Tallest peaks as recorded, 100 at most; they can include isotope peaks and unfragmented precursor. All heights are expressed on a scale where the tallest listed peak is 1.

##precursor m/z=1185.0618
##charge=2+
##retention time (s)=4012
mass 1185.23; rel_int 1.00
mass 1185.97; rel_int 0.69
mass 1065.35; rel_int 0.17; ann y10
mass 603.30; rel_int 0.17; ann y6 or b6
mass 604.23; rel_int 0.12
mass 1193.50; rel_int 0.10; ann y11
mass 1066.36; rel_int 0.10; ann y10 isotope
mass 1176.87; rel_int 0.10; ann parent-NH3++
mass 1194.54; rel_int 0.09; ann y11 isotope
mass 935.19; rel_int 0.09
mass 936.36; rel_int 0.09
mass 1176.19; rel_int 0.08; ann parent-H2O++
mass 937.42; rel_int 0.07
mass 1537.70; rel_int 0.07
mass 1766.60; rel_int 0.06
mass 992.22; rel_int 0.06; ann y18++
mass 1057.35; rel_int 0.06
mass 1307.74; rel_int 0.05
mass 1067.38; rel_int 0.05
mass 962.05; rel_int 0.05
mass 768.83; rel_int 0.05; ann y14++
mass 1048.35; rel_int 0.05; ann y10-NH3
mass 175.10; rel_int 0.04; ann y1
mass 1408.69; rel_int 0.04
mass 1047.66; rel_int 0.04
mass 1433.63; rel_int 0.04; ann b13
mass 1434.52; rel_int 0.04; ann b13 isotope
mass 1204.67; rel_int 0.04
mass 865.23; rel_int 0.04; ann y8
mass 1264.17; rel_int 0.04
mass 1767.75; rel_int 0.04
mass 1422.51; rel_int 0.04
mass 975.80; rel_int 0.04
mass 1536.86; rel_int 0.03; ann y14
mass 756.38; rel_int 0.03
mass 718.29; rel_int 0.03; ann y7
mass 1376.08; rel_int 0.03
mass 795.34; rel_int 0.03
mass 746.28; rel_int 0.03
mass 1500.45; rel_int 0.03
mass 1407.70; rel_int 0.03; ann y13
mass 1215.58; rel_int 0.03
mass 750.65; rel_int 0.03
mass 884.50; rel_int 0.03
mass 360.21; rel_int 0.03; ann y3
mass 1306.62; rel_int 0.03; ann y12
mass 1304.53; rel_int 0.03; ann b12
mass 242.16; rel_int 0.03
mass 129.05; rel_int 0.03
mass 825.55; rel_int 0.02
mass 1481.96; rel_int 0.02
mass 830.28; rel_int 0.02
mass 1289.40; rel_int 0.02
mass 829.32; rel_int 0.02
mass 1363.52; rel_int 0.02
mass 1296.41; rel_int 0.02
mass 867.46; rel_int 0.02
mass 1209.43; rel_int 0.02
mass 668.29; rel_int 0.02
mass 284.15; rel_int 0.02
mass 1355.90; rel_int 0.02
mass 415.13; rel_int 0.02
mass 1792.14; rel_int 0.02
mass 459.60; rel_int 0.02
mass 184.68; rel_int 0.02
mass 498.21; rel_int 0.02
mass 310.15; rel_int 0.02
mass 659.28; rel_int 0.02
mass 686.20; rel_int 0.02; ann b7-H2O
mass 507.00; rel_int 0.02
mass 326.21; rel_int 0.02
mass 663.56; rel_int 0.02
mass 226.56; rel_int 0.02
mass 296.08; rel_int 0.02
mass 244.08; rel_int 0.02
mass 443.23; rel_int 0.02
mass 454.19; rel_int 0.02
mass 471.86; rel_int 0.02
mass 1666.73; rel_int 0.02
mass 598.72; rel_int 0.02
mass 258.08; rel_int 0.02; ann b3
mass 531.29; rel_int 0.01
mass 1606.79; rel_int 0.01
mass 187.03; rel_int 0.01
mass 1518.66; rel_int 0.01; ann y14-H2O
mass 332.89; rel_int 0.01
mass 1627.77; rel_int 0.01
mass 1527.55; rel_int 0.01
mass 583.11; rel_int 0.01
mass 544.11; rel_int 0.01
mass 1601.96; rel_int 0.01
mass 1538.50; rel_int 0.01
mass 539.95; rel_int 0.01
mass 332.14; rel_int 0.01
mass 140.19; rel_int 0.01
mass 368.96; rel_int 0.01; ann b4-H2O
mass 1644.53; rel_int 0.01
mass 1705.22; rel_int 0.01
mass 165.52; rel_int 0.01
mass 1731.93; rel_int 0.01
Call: GLSEDTTEETLKEAFDGSVNAR (prob. 0.99)
Modifications: none | Elemental formula: C98H157N27O41 | Calculated mass: 2368.1030 Da | Explained intensity: 27% | Bonds covered: 12 of 21 | Precursor neutral mass: 2368.109 Da | Residues the ladder does not order: G1-S3, D5-E8, D16-V19, N20-A21

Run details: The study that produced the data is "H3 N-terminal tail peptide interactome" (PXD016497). Species sampled: Xenopus laevis. Recorded for this sample: material: egg extract; extract: biotinylated H3.3 N-terminal tail peptide pull-down, streptavidin beads. The proteins were cleaved with trypsin. The fragmentation method was HCD, and the measurements were made on Orbitrap Fusion. Fragment masses are of low resolution, good to about 0.5 m/z.